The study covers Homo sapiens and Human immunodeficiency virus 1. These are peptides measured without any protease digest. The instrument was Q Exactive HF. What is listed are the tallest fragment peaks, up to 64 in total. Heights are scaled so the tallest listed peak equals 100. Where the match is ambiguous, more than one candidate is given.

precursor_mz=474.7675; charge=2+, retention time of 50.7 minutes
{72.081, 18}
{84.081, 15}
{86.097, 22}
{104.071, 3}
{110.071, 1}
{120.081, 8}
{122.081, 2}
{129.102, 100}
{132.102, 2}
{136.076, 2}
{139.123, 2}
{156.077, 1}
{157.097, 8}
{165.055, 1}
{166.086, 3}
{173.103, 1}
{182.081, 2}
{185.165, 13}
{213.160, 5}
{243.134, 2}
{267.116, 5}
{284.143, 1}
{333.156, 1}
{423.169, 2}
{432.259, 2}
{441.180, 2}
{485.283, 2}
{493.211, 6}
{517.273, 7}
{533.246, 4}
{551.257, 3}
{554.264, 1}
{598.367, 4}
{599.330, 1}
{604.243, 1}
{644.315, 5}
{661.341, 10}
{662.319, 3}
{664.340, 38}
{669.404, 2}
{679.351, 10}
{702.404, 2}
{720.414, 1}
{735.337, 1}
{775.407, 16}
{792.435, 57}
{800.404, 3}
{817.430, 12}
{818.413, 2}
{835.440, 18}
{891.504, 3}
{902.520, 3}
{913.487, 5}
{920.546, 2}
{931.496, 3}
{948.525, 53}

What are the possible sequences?
GVKFRNDL
Conf.: 99%

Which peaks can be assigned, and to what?
m/z 72.08: immonium V
m/z 84.08: immonium K-NH3
m/z 86.10: immonium L/I
m/z 120.08: immonium F
m/z 129.10: a2
m/z 132.10: y1
m/z 157.10: b2
m/z 432.26: b4
m/z 517.27: y4
m/z 533.25: internal FRND
m/z 664.34: y5
m/z 702.40: b6
m/z 775.41: y6-NH3
m/z 792.44: y6
m/z 800.40: b7-NH3
m/z 817.43: b7
m/z 891.50: y7
m/z 948.53: precursor